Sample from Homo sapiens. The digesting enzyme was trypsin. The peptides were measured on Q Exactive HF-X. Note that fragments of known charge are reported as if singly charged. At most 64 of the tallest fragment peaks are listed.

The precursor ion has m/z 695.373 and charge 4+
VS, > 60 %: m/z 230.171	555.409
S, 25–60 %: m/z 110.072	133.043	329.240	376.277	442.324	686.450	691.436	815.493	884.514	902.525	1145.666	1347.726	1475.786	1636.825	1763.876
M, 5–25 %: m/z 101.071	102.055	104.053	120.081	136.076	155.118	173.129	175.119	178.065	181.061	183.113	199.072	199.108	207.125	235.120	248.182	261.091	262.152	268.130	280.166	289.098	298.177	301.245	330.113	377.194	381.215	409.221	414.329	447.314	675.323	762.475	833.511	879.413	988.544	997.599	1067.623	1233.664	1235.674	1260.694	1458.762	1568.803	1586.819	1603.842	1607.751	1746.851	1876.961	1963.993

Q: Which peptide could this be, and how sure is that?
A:
- [TMT6plex]-VILMESLC[Carbamidomethyl]QQSDK[TMT6plex]LEHFSR (99%)

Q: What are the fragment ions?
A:
175.119,y1
262.152,y2
409.221,y3
675.323,y5
1145.666,y7
1260.694,y8
1347.726,y9
1475.786,y10
1603.842,y11
1763.876,y12
1876.961,y13
1963.993,y14
329.240,b1
442.324,b2
555.409,b3
686.450,b4
815.493,b5
902.525,b6
1458.762,y10-NH3
1586.819,y11-NH3
1746.851,y12-NH3
884.514,b6-H2O
997.599,b7-H2O
301.245,a1
414.329,a2
261.091,internal-ME
289.098,internal-C[Carbamidomethyl]Q
101.071,Imm-Q
102.055,Imm-E
104.053,Imm-M
110.072,Imm-H
120.081,Imm-F
133.043,Imm-C(cam)
230.171,whole tag

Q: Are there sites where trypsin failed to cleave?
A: Cleavage was missed after K13, for a total of 1.

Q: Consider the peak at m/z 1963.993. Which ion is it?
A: For m/z 1963.993, the assignment is y14: the last 14 residues (SLCQQSDKLEHFSR), charge 1+.

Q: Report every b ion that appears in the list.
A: b1, b2, b3, b4, b5 and b6.